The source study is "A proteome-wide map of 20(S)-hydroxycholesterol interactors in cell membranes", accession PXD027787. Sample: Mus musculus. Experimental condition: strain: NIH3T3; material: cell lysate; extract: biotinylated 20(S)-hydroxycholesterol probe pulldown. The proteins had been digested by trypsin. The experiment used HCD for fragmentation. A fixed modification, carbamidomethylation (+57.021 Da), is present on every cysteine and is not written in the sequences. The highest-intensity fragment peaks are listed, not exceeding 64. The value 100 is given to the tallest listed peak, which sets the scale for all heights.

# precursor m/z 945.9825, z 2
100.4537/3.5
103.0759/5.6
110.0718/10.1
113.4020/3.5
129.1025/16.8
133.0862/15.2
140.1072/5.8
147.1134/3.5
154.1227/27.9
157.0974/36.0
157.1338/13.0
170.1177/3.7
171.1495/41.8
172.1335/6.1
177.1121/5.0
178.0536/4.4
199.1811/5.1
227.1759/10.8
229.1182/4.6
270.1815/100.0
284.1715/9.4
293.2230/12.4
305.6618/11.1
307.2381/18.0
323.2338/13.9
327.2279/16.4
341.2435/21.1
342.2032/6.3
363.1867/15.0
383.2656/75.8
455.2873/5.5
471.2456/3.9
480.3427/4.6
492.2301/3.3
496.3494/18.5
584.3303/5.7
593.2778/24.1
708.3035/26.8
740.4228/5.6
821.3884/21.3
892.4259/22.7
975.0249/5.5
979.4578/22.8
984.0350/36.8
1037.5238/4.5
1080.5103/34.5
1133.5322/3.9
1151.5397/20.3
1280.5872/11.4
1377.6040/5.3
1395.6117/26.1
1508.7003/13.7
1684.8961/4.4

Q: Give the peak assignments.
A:
129.1025: a1+
147.1134: y1+
157.0974: b1+
199.1811: internal LL-CO
227.1759: internal LL
229.1182: internal LD
270.1815: b2+
342.2032: internal LLD
363.1867: y3+
383.2656: b3+
455.2873: internal LLLD
471.2456: internal LLDE
492.2301: y4+
496.3494: b4+
593.2778: y5+
708.3035: y6+
740.4228: b6+
821.3884: y7+
892.4259: y8+
979.4578: y9+
1080.5103: y10+
1133.5322: y11-H2O+
1151.5397: y11+
1280.5872: y12+
1377.6040: y13-H2O+
1395.6117: y13+
1508.7003: y14+

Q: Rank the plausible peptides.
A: (carb)-ILLLDEATSALDTESEK
ID confidence: 90%

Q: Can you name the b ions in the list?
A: b1, b2, b3, b4 and b6.

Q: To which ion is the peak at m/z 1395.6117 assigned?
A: mz=1395.6117; ion=y13+; description=the last 13 residues (DEATSALDTESEK), charge 1+